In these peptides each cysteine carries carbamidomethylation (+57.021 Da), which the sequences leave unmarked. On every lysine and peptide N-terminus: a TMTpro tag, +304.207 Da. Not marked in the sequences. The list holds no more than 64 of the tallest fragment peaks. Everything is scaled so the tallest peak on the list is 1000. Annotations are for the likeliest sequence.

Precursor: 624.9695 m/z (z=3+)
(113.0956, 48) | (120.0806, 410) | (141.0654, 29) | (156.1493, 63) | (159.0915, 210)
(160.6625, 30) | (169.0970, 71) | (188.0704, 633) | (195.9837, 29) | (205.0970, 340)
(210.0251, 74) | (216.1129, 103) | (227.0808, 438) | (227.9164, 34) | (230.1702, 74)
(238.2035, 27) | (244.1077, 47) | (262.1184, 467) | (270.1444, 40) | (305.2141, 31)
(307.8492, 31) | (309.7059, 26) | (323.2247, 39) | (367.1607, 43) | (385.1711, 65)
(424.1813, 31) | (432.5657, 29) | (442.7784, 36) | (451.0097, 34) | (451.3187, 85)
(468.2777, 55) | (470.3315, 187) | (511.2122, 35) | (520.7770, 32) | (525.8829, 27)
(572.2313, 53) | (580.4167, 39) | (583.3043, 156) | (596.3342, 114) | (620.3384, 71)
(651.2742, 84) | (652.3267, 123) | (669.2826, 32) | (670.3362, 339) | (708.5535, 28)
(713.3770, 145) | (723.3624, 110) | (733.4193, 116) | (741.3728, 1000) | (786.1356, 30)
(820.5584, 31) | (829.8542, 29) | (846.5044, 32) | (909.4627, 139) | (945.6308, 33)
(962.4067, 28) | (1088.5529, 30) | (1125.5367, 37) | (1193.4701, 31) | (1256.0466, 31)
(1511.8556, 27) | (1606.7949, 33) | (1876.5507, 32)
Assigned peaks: y1 at 205.0970; y2 at 262.1184; b1 at 468.2777; b2 at 583.3043; b3 at 670.3362; b4 at 741.3728; b6 at 909.4627; b8 at 1125.5367; y2-H2O at 244.1077; b3-H2O at 652.3267; b4-H2O at 723.3624; a4 at 713.3770; int(AP) at 169.0970; int(PAT) at 270.1444; int(PATD) at 385.1711; imm. W at 159.0915; tag ion at 305.2141
Best hit: YDSAPATDGSGTALGW
Estimated confidence: 0.99
Modifications: only the fixed ones
Calculated mass: 1871.8862 Da
Share of listed intensity explained: 49%
Bond coverage: 8 of 15
Species: Streptomyces avidinii

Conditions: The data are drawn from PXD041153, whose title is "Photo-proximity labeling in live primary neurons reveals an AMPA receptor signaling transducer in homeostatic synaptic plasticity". Sampled organism(s): Rattus norvegicus. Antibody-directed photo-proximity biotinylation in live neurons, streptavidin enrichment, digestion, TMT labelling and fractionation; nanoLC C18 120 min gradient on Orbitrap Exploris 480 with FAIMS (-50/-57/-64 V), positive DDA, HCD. The peptides result from digestion with trypsin. Instrument: Orbitrap Exploris 480. Processing: isotope clusters collapsed and converted to charge 1; other peaks left as measured.